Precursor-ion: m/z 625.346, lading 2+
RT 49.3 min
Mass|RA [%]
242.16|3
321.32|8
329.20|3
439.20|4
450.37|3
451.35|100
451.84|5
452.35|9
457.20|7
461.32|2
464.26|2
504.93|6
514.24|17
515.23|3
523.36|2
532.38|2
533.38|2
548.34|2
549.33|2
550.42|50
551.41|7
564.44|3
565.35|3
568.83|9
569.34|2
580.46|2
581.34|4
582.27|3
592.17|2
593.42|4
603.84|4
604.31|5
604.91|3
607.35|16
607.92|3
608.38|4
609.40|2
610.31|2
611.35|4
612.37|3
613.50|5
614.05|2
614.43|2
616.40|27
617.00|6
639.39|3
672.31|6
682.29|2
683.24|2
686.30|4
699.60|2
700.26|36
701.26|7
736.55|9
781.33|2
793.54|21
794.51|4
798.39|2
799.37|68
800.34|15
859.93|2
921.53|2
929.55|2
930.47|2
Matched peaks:
- 242.16: b2
- 329.20: b3
- 439.20: b4-18
- 451.35: y1
- 457.20: b4
- 514.24: b5
- 515.23: b5 13C
- 532.38: y2-18
- 533.38: y2-17
- 550.42: y2
- 551.41: y2 13C
- 568.83: y7(2+)
- 616.40: p-18(2+)
- 672.31: a6
- 682.29: b6-18
- 700.26: b6
- 701.26: b6 13C
- 736.55: y3
- 781.33: b7-18
- 793.54: y4
- 794.51: y4 13C
- 799.37: b7
- 800.34: b7 13C
- 921.53: y5
Candidate peptides:
1. [+42.0106]-AQSQGWVK[+304.2071] [0.99]
Formula: C50[13C]7H89N13[15N]2O16 | Calculated mass: 1248.6787 Da | Bond coverage: 7 of 7 | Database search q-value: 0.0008 | Source protein: Mitochondrial inner membrane protease subunit 2 (IMMP2L, Q96T52) | Order not fixed by the main ion series: none

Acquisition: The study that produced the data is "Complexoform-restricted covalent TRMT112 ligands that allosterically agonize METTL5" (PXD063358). This sample is of Homo sapiens origin. Protein digestion was performed with trypsin. Which fragmentation method? CID. MS2 resolution: low (0.5 m/z tolerance).